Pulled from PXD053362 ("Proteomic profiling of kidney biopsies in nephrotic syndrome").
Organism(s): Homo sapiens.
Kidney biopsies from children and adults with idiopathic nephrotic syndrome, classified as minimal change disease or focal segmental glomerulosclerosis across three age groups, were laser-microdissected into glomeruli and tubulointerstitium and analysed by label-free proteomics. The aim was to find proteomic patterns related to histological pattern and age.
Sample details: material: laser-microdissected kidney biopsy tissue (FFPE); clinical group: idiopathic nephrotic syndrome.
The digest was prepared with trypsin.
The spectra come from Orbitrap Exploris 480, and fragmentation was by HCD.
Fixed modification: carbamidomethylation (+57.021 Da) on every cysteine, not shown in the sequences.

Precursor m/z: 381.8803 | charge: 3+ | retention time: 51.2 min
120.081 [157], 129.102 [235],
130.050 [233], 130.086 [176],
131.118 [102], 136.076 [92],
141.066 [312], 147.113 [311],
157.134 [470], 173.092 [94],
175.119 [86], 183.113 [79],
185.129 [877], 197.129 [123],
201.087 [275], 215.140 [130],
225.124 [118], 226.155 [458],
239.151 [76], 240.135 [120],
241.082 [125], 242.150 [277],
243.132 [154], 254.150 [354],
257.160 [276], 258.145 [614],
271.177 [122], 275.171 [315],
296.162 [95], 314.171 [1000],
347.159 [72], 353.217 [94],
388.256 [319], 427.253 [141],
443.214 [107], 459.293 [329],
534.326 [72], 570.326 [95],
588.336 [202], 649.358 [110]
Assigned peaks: 147.113 y1; 275.171 y2; 388.256 y3; 459.293 y4; 588.336 y5; 185.129 b2; 314.171 b3; 427.253 b4; 129.102 y1-H2O; 130.086 y1-NH3; 257.160 y2-H2O; 258.145 y2-NH3; 570.326 y5-H2O; 296.162 b3-H2O; 157.134 a2; 173.092 int(AE-CO); 201.087 int(AE); 215.140 int(EL-CO); 225.124 int(EL-H2O); 242.150 int(LQ); 243.132 int(EL); 443.214 int(AELE)
Best hit: LAELEEALQK (prob. 0.99)
Elemental formula: C50H86N12O18 | Monoisotopic mass: 1142.6183 Da | Share of listed intensity explained: 70% | Cleavages seen: 8 of 9 | Observed mass: 1142.619 Da | Order taken from the database: L1-A2